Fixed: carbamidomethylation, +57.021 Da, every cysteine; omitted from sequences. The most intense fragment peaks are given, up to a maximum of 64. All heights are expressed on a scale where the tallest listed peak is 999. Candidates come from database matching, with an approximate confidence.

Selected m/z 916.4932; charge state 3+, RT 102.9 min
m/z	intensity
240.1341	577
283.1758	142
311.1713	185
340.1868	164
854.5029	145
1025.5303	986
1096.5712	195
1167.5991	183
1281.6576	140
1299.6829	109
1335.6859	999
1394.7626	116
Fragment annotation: 1025.53 y9; 1096.57 y10 +A; 1167.60 y11 +A; 1335.69 y13 +PA; 854.50 b8; 1299.68 b13; 1281.66 b13-H2O; 1394.76 b14-H2O; 240.13 internal-PAA; 311.17 internal-PAAA; 340.19 internal-PLE
Sequence: VKAELIEATEAGSLPAAAPLEFSAAYK [0.60]
Measured neutral mass: 2746.458 Da

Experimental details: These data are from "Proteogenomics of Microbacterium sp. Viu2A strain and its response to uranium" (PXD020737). The sample originates from Microbacterium sp. Enzyme: trypsin. For these measurements the instrument was Q Exactive HF.